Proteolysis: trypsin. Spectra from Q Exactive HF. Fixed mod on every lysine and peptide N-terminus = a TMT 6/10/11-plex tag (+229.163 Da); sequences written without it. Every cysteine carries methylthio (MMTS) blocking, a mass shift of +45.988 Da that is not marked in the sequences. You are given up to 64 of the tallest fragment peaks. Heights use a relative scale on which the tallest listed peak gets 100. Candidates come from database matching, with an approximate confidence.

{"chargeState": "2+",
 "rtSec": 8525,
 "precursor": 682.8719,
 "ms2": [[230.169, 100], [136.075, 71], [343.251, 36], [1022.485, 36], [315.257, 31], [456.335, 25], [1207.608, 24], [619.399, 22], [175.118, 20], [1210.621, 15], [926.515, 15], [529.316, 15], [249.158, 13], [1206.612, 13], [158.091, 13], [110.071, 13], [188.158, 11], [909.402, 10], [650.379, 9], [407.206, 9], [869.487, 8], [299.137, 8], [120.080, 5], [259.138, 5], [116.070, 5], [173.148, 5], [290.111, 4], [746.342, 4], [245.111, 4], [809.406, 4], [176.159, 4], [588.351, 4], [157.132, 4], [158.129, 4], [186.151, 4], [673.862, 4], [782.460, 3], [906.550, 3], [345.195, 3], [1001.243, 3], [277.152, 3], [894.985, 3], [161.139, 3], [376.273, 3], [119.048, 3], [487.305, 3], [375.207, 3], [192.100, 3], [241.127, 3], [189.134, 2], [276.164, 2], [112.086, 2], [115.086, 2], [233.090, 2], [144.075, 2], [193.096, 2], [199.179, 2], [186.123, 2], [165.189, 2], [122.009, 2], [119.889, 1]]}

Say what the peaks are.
{"imm R-NH3": 112.086, "imm Y": 136.075, "y1-NH3": 158.091, "y1": 175.118, "whole tag": 230.169, "internal LY-CO": 249.158, "y2-NH3": 259.138, "y2": 276.164, "internal LY": 277.152, "a1": 315.257, "b1": 343.251, "b2": 456.335, "b3": 619.399, "parent-H2O^2": 673.862, "y6": 746.342, "b4": 782.460, "b5": 869.487, "y7": 909.402, "b6": 926.515, "y8": 1022.485}

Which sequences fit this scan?
ILYYSGYTR (99%)

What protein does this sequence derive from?
Ribosome-releasing factor 2, mitochondrial (Gfm2, Q8R2Q4, Mus musculus), residues 90 to 98 (shared; other genes: 1).

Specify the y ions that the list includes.
y1, y2, y6, y7 and y8.

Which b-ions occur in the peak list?
b1, b2, b3, b4, b5 and b6.